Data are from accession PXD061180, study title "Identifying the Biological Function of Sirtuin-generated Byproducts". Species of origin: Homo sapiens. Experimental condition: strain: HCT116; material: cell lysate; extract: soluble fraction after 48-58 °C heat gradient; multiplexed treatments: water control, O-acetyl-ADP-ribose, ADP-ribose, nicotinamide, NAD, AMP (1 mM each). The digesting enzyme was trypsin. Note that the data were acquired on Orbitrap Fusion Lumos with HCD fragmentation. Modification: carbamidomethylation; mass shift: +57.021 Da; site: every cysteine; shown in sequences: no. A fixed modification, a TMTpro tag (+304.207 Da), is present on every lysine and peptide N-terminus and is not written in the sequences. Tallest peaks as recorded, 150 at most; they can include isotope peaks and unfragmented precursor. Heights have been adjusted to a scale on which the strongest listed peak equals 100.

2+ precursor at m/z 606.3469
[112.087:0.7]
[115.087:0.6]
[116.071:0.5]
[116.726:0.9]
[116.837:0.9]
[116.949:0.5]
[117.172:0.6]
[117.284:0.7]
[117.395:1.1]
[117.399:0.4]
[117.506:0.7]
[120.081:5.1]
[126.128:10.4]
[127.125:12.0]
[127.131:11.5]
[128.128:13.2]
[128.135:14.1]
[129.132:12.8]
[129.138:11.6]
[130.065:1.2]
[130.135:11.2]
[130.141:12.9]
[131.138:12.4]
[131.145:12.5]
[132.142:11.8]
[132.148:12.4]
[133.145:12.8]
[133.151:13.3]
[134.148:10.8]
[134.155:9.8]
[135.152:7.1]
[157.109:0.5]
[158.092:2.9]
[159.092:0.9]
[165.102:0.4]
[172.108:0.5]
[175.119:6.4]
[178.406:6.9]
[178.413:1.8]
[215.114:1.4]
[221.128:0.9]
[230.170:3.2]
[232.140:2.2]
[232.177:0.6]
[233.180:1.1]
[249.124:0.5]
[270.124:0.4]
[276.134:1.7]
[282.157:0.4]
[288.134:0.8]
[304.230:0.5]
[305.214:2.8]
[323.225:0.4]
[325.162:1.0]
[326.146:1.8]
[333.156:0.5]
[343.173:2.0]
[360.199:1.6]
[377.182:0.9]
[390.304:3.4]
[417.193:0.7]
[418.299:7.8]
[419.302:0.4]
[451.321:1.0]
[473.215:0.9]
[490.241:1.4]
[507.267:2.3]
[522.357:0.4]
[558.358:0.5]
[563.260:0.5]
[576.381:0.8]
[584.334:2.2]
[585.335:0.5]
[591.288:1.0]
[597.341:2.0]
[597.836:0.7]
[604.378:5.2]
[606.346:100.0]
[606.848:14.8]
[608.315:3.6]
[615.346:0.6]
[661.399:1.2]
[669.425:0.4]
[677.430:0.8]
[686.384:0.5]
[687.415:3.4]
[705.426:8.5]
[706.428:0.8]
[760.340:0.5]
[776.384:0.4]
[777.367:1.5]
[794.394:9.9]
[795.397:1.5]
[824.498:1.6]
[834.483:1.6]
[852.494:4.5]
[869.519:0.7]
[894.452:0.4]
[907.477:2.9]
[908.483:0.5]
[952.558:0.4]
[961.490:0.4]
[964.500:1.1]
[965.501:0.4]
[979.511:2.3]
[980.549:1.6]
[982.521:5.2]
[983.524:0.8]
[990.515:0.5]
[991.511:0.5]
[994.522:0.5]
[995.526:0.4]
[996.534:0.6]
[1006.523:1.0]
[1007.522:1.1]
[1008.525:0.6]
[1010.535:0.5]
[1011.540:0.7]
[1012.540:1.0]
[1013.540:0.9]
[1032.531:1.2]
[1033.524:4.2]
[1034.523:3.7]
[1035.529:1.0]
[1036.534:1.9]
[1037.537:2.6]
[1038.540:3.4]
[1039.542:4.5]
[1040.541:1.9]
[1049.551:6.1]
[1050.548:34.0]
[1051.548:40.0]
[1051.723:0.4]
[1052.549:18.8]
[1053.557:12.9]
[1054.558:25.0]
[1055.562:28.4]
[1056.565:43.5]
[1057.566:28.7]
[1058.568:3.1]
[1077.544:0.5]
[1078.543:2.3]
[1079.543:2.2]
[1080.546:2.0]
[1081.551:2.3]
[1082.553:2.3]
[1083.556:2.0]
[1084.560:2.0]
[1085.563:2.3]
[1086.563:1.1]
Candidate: LWTFQGR (prob. 99%)
Modified residues: only the fixed ones
Theoretical neutral mass: 1210.6783 Da
Explained intensity: 55%
Bond coverage: 6 of 6
From protein: Eukaryotic translation initiation factor 3 subunit B (EIF3B, P55884)
Organism: Homo sapiens
Peptide ends: one end was not made by the enzyme
Residues the ladder does not order: none
Identified fragments:
- 175.119: y1
- 232.140: y2
- 360.199: y3
- 507.267: y4
- 608.315: y5
- 794.394: y6
- 418.299: b1
- 604.378: b2
- 705.426: b3
- 852.494: b4
- 980.549: b5
- 157.109: y1-H2O
- 158.092: y1-NH3
- 215.114: y2-NH3
- 343.173: y3-NH3
- 490.241: y4-NH3
- 591.288: y5-NH3
- 776.384: y6-H2O
- 777.367: y6-NH3
- 687.415: b3-H2O
- 834.483: b4-H2O
- 390.304: a1
- 576.381: a2
- 677.430: a3
- 824.498: a4
- 952.558: a5
- 597.341: precursor-H2O++
- 597.836: precursor-NH3++
- 606.346: precursor++
- 333.156: internal FQG
- 377.182: internal TFQ
- 563.260: internal WTFQ
- 112.087: Imm-R-NH3
- 120.081: Imm-F
- 159.092: Imm-W
- 305.214: whole tag
- 126.128: reporter ion
- 127.125: reporter ion
- 127.131: reporter ion
- 128.128: reporter ion
- 128.135: reporter ion
- 129.132: reporter ion
- 129.138: reporter ion
- 130.135: reporter ion
- 130.141: reporter ion
- 131.138: reporter ion
- 131.145: reporter ion
- 132.142: reporter ion
- 132.148: reporter ion
- 133.145: reporter ion
- 133.151: reporter ion
- 134.148: reporter ion
- 134.155: reporter ion
- 135.152: reporter ion
- 419.302: b1 iso1
- 606.848: precursor++ iso1
- 706.428: b3 iso1
- 795.397: y6 iso1